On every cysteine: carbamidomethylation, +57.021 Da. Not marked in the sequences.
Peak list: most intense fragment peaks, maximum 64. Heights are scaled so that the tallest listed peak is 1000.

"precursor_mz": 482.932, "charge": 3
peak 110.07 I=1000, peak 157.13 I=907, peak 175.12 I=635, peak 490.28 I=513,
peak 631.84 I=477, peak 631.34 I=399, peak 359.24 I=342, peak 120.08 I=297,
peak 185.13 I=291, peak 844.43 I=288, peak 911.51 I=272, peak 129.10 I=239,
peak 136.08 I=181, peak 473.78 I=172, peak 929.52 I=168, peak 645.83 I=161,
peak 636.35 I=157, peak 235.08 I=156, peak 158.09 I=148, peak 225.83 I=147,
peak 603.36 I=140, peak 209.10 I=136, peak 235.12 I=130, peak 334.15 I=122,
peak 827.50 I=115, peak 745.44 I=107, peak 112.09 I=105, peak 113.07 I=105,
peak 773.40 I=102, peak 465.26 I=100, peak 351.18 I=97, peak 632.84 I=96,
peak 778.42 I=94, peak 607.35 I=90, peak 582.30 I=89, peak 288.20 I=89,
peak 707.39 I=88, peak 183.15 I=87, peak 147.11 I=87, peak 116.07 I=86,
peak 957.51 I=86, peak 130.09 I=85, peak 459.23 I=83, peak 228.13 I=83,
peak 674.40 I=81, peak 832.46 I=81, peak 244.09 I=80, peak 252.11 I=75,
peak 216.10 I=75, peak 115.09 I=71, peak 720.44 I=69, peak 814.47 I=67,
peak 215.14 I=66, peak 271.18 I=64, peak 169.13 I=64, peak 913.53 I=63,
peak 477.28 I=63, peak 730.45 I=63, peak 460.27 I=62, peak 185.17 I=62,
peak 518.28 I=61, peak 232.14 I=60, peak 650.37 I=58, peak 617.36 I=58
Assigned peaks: y1 +R at 175.12, y2 +L at 288.20, y3 +A at 359.24, y4 +M at 490.28, y5 +L at 603.36, y6 +A at 674.40, y7 +A at 745.44, y8 +S at 832.46, y9 +P at 929.52, y9++ at 465.26, y11++ +N[-17.0265]H at 582.30, y12++ +V at 631.84, b2 +AI at 185.13, b8 at 773.40, b9 +A at 844.43, b10 +L at 957.51, y1-NH3 at 158.09, y2-NH3 at 271.18, y9-H2O at 911.51, a2 at 157.13, int(N[-17.0265]H) at 235.08, int(VN[-17.0265]H) at 334.15, imm H at 110.07, imm R-NH3 at 112.09
Possible sequences: {"AIVN[-17.0265]HPSAALMALR": "medium, 75%"}
Observed mass: 1445.774 Da

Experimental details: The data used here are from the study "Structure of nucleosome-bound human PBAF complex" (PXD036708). The material is from Homo sapiens. Sample conditions: strain: Expi293F; material: purified recombinant PBAF complex bound to acetylated nucleosome; treatment: DSS cross-linking with ADP-BeF3. Cleaved with trypsin. Mass spectrometer Q Exactive, fragmentation HCD.